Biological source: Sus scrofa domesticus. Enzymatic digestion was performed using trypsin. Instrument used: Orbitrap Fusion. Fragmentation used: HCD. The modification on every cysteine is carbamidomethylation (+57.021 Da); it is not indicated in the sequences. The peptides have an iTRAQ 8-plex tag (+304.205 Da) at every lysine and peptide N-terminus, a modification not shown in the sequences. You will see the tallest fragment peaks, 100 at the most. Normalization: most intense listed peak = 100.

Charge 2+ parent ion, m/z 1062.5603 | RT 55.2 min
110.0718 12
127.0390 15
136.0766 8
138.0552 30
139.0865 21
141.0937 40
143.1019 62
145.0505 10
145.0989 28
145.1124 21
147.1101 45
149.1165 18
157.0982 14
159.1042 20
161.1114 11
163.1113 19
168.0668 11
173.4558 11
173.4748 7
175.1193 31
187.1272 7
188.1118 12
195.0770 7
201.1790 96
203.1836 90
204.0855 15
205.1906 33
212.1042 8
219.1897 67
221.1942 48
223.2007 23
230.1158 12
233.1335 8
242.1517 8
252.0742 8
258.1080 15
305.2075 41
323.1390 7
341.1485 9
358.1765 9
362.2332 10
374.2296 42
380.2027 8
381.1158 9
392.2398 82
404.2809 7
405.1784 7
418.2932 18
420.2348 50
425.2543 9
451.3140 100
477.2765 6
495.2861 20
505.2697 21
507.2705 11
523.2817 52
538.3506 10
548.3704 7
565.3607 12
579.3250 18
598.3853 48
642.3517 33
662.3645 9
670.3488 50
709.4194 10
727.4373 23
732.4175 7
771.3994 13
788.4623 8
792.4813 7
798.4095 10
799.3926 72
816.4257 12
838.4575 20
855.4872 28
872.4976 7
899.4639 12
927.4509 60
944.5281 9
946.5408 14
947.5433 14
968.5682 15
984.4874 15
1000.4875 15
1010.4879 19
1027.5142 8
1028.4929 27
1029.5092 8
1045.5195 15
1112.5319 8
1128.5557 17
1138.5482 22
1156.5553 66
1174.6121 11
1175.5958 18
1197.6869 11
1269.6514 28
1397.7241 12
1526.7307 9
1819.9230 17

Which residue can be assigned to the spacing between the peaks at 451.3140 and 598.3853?
Observed 147.0713, residue mass 147.0684, matched to phenylalanine (F).

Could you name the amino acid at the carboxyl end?
Lysine (K)

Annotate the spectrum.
{"b1": 392.2398, "int. FEQ": 405.1784, "y1": 451.3140, "a2": 495.2861, "b2-18": 505.2697, "b2": 523.2817, "y2": 598.3853, "a3": 642.3517, "b3": 670.3488, "y3-18": 709.4194, "y3": 727.4373, "a4": 771.3994, "b4": 799.3926, "y4-17": 838.4575, "y4": 855.4872, "b5": 927.4509, "y5": 968.5682, "b6-18": 1010.4879, "b6": 1028.4929, "a7": 1128.5557, "b7-18": 1138.5482, "b7": 1156.5553, "y7": 1197.6869, "b8": 1269.6514, "b9": 1397.7241, "b10": 1526.7307}

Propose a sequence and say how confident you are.
SMFEQTQIQEFK (0.99)